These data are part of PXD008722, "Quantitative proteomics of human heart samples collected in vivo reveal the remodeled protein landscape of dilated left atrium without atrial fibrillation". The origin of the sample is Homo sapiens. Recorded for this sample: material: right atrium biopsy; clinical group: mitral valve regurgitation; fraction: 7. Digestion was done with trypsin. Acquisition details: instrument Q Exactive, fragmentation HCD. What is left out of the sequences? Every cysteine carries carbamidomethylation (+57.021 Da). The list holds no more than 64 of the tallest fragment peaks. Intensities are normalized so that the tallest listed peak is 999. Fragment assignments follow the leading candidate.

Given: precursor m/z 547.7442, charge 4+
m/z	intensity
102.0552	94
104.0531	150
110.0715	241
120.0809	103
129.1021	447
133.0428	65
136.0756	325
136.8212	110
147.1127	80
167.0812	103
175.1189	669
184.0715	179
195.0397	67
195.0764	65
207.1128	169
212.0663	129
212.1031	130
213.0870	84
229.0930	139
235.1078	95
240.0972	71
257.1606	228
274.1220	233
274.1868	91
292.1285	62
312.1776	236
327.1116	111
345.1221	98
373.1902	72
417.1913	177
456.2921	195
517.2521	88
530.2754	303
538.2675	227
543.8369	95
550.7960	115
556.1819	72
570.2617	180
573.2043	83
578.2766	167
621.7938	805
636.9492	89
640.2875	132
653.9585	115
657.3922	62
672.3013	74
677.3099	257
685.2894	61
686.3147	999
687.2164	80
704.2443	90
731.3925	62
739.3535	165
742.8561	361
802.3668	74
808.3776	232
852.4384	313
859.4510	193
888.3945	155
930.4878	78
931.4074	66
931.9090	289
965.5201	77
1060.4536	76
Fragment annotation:
- y1, 175.1189
- y2, 312.1776
- y4, 570.2617
- y5, 685.2894
- y9++, 578.2766
- y10++, 621.7938
- y11++, 686.3147
- y12++, 742.8561
- y13++, 808.3776
- y14++, 888.3945
- y15++, 931.9090
- y16+++, 653.9585
- b2, 229.0930
- b5, 573.2043
- b6, 704.2443
- y11-H2O++, 677.3099
- b2-NH3, 212.0663
- b5-NH3, 556.1819
- b6-NH3, 687.2164
- int. NP, 212.1031
- int. PSC-H2O, 327.1116
- int. PSC, 345.1221
- E immonium, 102.0552
- M immonium, 104.0531
- H immonium, 110.0715
- C(cam) immonium, 133.0428
Top candidate: NNPSCMLESSNRLDEEHR
Probability: 99%
Theoretical neutral mass: 2186.9433 Da
Error: +2.0 ppm
Cleavages seen: 12 of 17
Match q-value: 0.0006
Organism: Homo sapiens
Observed mass: 2186.948 Da